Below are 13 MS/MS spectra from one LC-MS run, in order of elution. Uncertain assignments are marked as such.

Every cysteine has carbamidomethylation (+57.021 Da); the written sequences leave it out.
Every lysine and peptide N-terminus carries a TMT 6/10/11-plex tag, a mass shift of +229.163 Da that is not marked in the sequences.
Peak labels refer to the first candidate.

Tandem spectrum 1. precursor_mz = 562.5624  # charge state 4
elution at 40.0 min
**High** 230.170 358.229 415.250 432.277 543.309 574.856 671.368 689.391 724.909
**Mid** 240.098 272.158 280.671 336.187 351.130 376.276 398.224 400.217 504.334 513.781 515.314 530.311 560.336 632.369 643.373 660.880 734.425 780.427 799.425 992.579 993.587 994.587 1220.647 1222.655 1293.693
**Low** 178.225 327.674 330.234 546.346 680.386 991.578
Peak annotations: 230.170 [tag ion] | 330.234 [a1] | 358.229 [b1] | 376.276 [y1] | 398.224 [b2-17] | 415.250 [b2] | 504.334 [y2] | 515.314 [a3] | 530.311 [int. DGK] | 543.309 [b3] | 546.346 [y5^2] | 574.856 [y6^2] | 632.369 [y7^2] | 643.373 [a4] | 660.880 [y8^2] | 671.368 [b4] | 680.386 [y9-18^2] | 689.391 [y9^2] | 724.909 [y10^2] | 734.425 [y4] | 780.427 [y11-17^2] | 799.425 [b5]
Ranked matches:
- QGQQQAGGDGKTEQK (very high, 99%)
Calculated monoisotopic mass: 2246.2224 Da
Error: -0.8 ppm
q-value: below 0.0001
From protein: Heterogeneous nuclear ribonucleoprotein U (Hnrnpu, Q8VEK3)

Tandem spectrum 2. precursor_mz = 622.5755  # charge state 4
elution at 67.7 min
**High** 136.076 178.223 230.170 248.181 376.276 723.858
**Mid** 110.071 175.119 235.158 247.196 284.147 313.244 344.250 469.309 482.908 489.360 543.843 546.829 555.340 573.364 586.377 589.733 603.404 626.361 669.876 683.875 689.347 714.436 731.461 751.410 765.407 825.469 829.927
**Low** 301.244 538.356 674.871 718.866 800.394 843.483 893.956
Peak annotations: 136.076 [immonium Y] | 230.170 [tag ion] | 235.158 [b2-98^2] | 284.147 [b2^2] | 376.276 [y1] | 469.309 [b2-98] | 489.360 [y2] | 586.377 [y3-17] | 603.404 [y3] | 683.875 [b11-98^2] | 689.347 [b10^2] | 714.436 [y4-17] | 723.858 [b11-18^2] | 731.461 [y4] | 765.407 [b12-98^2] | 829.927 [b13-98^2] | 843.483 [y5-17] | 893.956 [b14-98^2]
Ranked matches:
- RT[Phospho]PGRPTSSQSYEQNIK (high, 95%)
Calculated monoisotopic mass: 2486.2684 Da
Error: +1.8 ppm
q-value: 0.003
From protein: Eukaryotic translation initiation factor 4E type 2 (Eif4e2, Q8BMB3)

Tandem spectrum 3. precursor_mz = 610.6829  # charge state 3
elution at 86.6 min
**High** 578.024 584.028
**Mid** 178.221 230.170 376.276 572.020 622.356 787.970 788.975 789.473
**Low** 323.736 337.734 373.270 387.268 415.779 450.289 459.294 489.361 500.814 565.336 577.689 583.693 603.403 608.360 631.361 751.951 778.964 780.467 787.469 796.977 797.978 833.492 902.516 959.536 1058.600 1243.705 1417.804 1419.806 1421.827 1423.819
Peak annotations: 230.170 [tag ion] | 337.734 [b2^2] | 376.276 [y1] | 387.268 [b3^2] | 415.779 [b4^2] | 450.289 [b5-98^2] | 489.361 [y2] | 500.814 [b6-98^2] | 565.336 [b7-98^2] | 578.024 [prec-98^3] | 603.403 [y3] | 622.356 [b8-98^2] | 833.492 [y5] | 902.516 [y6-98] | 959.536 [y7-98] | 1058.600 [y8-98] | 1243.705 [b8-98]
Ranked matches:
- SKVGS[Phospho]TENIK (high, 95%)
Calculated monoisotopic mass: 1829.0268 Da
Error: +0.0 ppm
From protein: Microtubule-associated protein 4 (Map4, P27546)

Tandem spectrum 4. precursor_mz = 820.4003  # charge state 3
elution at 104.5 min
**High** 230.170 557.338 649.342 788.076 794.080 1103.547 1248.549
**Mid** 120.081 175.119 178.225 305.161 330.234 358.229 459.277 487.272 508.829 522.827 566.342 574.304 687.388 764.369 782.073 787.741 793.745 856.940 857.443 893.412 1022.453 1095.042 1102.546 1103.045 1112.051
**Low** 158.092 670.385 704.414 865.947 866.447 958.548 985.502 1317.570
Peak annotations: 120.081 [immonium F] | 158.092 [y1-17] | 175.119 [y1] | 230.170 [tag ion] | 305.161 [y2-17] | 330.234 [a1] | 358.229 [b1] | 459.277 [a2] | 487.272 [b2] | 522.827 [b5^2] | 557.338 [b6-98^2] | 574.304 [b3] | 649.342 [y5] | 670.385 [b8-98^2] | 687.388 [b4] | 764.369 [y6] | 787.741 [prec-98^3] | 856.940 [b11-98^2] | 857.443 [b11-98^2 13C] | 893.412 [y7] | 1022.453 [y8] | 1248.549 [y10] | 1317.570 [y11-98]
Ranked matches:
- QESLKS[Phospho]PEEEDQQAFR (very high, 99%)
Calculated monoisotopic mass: 2458.1783 Da
Error: +0.3 ppm
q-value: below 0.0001
From protein: Nestin (Nes, Q6P5H2)

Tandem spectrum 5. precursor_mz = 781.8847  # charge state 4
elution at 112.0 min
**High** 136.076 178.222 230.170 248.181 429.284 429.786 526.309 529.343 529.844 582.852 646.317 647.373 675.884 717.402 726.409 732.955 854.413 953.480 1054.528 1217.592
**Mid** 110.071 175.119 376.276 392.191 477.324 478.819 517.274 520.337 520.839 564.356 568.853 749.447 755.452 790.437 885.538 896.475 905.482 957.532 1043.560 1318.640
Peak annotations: 110.071 [immonium H] | 136.076 [immonium Y] | 175.119 [y1] | 230.170 [tag ion] | 392.191 [y6^2] | 517.274 [y4] | 526.309 [b8-98^2] | 582.852 [b9-98^2] | 646.317 [y5] | 647.373 [b10-98^2] | 675.884 [b11-98^2] | 726.409 [b12-98^2] | 790.437 [b13-98^2] | 854.413 [y7] | 885.538 [b6] | 905.482 [b15-98^2] | 953.480 [y8] | 1054.528 [y9] | 1217.592 [y10] | 1318.640 [y11]
Ranked matches:
- RPLTTSPS[Phospho]LEGTQETYTVAHEENVR (moderate, 80%)
- RPLTTS[Phospho]PSLEGTQETYTVAHEENVR (very low, 15%)
Positional isomers that this scan does not fully resolve.
From protein: MAPK regulated corepressor interacting protein 2 (Mcrip2, Q9CQB2)

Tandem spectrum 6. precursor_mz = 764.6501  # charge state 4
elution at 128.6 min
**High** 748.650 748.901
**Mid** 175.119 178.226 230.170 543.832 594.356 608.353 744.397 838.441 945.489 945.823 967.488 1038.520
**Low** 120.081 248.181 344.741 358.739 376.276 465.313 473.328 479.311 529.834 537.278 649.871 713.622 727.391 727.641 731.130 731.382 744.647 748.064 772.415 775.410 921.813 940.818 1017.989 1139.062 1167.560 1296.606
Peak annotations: 120.081 [immonium F] | 175.119 [y1] | 230.170 [tag ion] | 358.739 [b2^2] | 479.311 [b4^2] | 537.278 [y4] | 543.832 [b5^2] | 608.353 [b6^2] | 748.650 [prec-64^4] | 748.901 [prec-64^4 13C] | 838.441 [y7] | 967.488 [y8] | 1038.520 [y9] | 1167.560 [y10] | 1296.606 [y11]
Ranked matches:
- EKLQEEM[Oxidation]LQREEAESTLQSFR (very high, 99%)
Calculated monoisotopic mass: 3054.5698 Da
Error: +0.5 ppm
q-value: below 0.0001
From protein: Vimentin (Vim, P20152)

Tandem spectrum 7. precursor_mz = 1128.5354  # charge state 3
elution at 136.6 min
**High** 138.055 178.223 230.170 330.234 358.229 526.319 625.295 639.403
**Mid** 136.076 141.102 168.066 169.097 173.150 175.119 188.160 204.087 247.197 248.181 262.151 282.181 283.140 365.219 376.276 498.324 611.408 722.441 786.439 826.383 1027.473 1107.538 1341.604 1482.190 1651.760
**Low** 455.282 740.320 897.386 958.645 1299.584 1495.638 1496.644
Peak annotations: 136.076 [immonium Y] | 141.102 [int. PA-28] | 169.097 [int. PA] | 175.119 [y1] | 230.170 [tag ion] | 262.151 [y2] | 282.181 [int. PAI] | 283.140 [int. PGQ] | 330.234 [a1] | 358.229 [b1] | 455.282 [b2] | 498.324 [a3] | 526.319 [b3] | 611.408 [a4] | 625.295 [y5] | 639.403 [b4] | 722.441 [b5-64] | 740.320 [y6] | 786.439 [b5] | 826.383 [y12^2] | 1299.584 [y21^2] | 1651.760 [y12]
Ranked matches:
- QPAIM[Oxidation]PGQSYGLEDGSCSYKDFSESR (high, 90%)
Calculated monoisotopic mass: 3382.5852 Da
Error: -0.2 ppm
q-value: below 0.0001
From protein: Heterogeneous nuclear ribonucleoprotein L (Hnrnpl, Q8R081)

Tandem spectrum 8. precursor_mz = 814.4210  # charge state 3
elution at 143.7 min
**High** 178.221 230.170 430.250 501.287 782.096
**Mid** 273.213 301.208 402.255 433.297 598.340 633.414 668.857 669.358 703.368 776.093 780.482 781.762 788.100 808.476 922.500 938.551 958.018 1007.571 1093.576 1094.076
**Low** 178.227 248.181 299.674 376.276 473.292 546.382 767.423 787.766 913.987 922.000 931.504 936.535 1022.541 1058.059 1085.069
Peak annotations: 230.170 [tag ion] | 273.213 [a1] | 301.208 [b1] | 376.276 [y1] | 402.255 [a2] | 430.250 [b2] | 433.297 [y2] | 473.292 [a3] | 501.287 [b3] | 546.382 [y3] | 598.340 [b4] | 633.414 [y4] | 668.857 [b10^2] | 669.358 [b10^2 13C] | 703.368 [b11-98^2] | 780.482 [y5] | 781.762 [prec-98^3] | 808.476 [b6] | 922.000 [y15-98^2] | 922.500 [y15-98^2 13C] | 936.535 [b7] | 938.551 [y7] | 1007.571 [y8-98]
Ranked matches:
- AEAPPLQREDS[Phospho]GTFSLGK (very high, 98%)
Calculated monoisotopic mass: 2440.2405 Da
Error: +0.3 ppm
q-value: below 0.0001
From protein: Interferon-inducible double-stranded RNA-dependent protein kinase activator A (Prkra, Q9WTX2)

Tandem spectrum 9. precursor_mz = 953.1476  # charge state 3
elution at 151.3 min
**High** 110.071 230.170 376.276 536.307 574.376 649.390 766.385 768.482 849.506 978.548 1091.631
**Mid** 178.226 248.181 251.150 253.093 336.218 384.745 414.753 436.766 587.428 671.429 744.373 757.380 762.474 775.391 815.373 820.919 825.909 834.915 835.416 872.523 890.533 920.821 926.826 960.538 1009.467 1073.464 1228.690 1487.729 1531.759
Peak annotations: 110.071 [immonium H] | 230.170 [tag ion] | 251.150 [int. HL] | 253.093 [int. DH] | 376.276 [y1] | 436.766 [b4-98^2] | 536.307 [y2] | 587.428 [b1] | 649.390 [y3] | 762.474 [y4] | 766.385 [b10-98^2] | 815.373 [b10^2] | 834.915 [b11-98^2] | 835.416 [b11-98^2 13C] | 849.506 [y5] | 872.523 [b4-98] | 960.538 [y6-18] | 978.548 [y6] | 1091.631 [y7] | 1228.690 [y8] | 1531.759 [b10-98]
Ranked matches:
- KTS[Phospho]DANETEDHLESLICK (moderate, 70%)
- KT[Phospho]SDANETEDHLESLICK (very low, 20%)
- KTSDANET[Phospho]EDHLESLICK (very low, 5%)
Positional isomers that this scan does not fully resolve.
From protein: Nuclear cap-binding protein subunit 1 (Ncbp1, Q3UYV9)

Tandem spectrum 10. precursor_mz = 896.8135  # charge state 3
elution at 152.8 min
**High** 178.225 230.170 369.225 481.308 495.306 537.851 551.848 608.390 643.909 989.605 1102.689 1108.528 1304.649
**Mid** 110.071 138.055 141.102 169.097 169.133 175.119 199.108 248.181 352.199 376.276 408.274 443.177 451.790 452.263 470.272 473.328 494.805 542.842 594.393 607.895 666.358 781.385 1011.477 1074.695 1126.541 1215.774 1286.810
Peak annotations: 141.102 [int. AP-28] | 169.097 [int. AP] | 175.119 [y1] | 199.108 [int. PT] | 230.170 [tag ion] | 352.199 [y3-17] | 369.225 [y3] | 408.274 [b3^2] | 443.177 [int. PTED] | 451.790 [b4^2] | 452.263 [y4-98] | 495.306 [b5^2] | 542.842 [b6-18^2] | 551.848 [b6^2] | 608.390 [b7^2] | 643.909 [b8^2] | 666.358 [y6-98] | 781.385 [y7-98] | 989.605 [b5] | 1011.477 [y9-98] | 1074.695 [a6] | 1102.689 [b6] | 1108.528 [y10-98] | 1215.774 [b7] | 1286.810 [b8] | 1304.649 [y12-98]
Ranked matches:
- VKESSIIAPVPTEDVDT[Phospho]PPR (very high, 99%)
Calculated monoisotopic mass: 2687.4189 Da
Error: -0.1 ppm
From protein: Histone-lysine N-methyltransferase EZH2 (Ezh2, Q61188)

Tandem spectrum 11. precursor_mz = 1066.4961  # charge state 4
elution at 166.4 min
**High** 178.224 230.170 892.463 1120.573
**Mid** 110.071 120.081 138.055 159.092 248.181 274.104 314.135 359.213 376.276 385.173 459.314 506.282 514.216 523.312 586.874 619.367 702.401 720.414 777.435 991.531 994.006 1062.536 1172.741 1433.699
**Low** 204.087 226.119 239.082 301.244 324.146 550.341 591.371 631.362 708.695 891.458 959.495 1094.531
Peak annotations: 110.071 [immonium H] | 120.081 [immonium F] | 159.092 [immonium W] | 230.170 [tag ion] | 274.104 [int. TGD] | 314.135 [int. PTD] | 324.146 [int. WH] | 359.213 [b1] | 376.276 [y1] | 385.173 [int. PTDA] | 459.314 [y2-64] | 506.282 [b2] | 514.216 [int. PTDAE] | 523.312 [y2] | 591.371 [a3] | 619.367 [b3] | 631.362 [y4-64] | 702.401 [b4-18] | 720.414 [b4] | 777.435 [b5] | 892.463 [b6] | 991.531 [b7] | 1094.531 [y15-98^2] | 1120.573 [b8] | 1172.741 [y7-64] | 1433.699 [b11]
Ranked matches:
- EFITGDVEPTDAESAWHS[Phospho]ENEEEDKLAGDM[Oxidation]K (moderate, 70%)
- EFITGDVEPTDAES[Phospho]AWHSENEEEDKLAGDM[Oxidation]K (very low, 15%)
Positional isomers that this scan does not fully resolve.
From protein: Nucleosome assembly protein 1-like 4 (Nap1l4, Q78ZA7)

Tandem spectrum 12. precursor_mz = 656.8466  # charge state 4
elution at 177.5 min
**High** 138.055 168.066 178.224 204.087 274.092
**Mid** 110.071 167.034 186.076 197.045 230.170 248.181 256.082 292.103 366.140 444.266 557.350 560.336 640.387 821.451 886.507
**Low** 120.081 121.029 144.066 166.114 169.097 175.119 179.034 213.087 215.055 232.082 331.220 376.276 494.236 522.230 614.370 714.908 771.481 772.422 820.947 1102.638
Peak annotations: 110.071 [immonium H] | 166.114 [y2^2] | 175.119 [y1] | 230.170 [tag ion] | 331.220 [y2] | 444.266 [b2] | 522.230 [int. PDTAH] | 557.350 [b3] | 560.336 [y10-98^2] | 640.387 [b4-18] | 714.908 [y13-98^2] | 771.481 [b5] | 772.422 [y14-98^2] | 820.947 [y15-98^2] | 821.451 [y15-98^2 13C] | 886.507 [b6]
Ranked matches:
- VDLTLDPDTAHPALLLS[Phospho]PDRR (high, 90%)
Calculated monoisotopic mass: 2623.3574 Da
Error: -0.0 ppm
From protein: E3 ubiquitin-protein ligase TRIM41 (Trim41, Q5NCC3)

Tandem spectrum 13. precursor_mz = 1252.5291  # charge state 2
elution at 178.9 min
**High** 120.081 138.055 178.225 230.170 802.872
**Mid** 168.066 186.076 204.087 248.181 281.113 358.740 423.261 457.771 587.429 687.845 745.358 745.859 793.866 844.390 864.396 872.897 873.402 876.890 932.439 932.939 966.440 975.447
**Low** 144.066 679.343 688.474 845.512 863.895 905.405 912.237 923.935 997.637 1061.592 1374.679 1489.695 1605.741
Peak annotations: 120.081 [immonium F] | 230.170 [tag ion] | 281.113 [y2] | 587.429 [b1] | 687.845 [b8-98^2] | 688.474 [a2] | 745.358 [b9-98^2] | 745.859 [b9-98^2 13C] | 802.872 [b10-98^2] | 845.512 [b3] | 1061.592 [b5] | 1374.679 [b8-98] | 1489.695 [b9-98]
Ranked matches:
- KEESEES[Phospho]DDDM[Oxidation]GFGLFD (moderate, 75%)
- KEES[Phospho]EESDDDM[Oxidation]GFGLFD (very low, 15%)
Positional isomers that this scan does not fully resolve.

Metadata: Sample source (organism): Mus musculus. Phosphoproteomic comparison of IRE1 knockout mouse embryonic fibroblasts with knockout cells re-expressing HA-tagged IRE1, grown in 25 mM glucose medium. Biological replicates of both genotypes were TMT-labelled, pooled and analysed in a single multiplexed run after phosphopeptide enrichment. Lysis, trypsin digestion, TMT labelling, pooling, Fe-NTA phosphopeptide enrichment; nanoLC C18 180 min gradient on Orbitrap Fusion Lumos, DDA with HCD MS2 in Orbitrap. Enzymatic digestion was performed using trypsin. Precursors were fragmented using HCD; instrument: Orbitrap Fusion Lumos.